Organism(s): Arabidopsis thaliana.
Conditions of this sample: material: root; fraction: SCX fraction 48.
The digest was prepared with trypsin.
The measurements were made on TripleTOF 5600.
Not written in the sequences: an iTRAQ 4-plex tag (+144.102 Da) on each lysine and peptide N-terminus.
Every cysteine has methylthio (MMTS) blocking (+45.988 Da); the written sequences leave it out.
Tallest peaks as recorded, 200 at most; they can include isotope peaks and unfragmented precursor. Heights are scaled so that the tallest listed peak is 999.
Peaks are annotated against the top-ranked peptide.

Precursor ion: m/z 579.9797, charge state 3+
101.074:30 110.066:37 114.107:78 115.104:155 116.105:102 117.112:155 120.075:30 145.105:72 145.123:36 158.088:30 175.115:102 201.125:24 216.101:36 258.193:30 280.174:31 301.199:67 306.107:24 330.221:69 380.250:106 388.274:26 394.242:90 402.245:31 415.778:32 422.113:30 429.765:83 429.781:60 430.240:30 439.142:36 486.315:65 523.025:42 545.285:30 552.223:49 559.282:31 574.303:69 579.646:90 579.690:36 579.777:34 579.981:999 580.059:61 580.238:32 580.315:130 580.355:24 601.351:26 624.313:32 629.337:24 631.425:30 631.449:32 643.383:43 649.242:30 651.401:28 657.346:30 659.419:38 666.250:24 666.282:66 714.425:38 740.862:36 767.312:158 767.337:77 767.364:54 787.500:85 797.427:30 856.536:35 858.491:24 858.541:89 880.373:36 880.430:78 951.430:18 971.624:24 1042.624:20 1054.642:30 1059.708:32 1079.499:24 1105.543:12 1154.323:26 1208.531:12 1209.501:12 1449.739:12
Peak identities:
439.14,y3
552.22,y4
666.28,y5
767.31,y6
951.43,y8
1079.50,y9
1208.53,y10
740.86,y11++
258.19,b1
659.42,b3
330.22,b3++
787.50,b4
394.24,b4++
858.54,b5
429.77,b5++
971.62,b6
486.32,b6++
422.11,y3-NH3
649.24,y5-NH3
1054.64,b7-H2O
631.45,a3
574.30,parent-NH3+++
579.98,parent+++
402.25,internal KE
114.11,reporter
115.10,reporter
116.11,reporter
117.11,reporter
580.32,parent+++ 13C
Best hit: IKEQAITNLCDR 99%
Mass error: +0.9 ppm
Explained intensity: 60%
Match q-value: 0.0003
Measured neutral mass: 1736.917 Da
Stretches of unproven order: C10-R12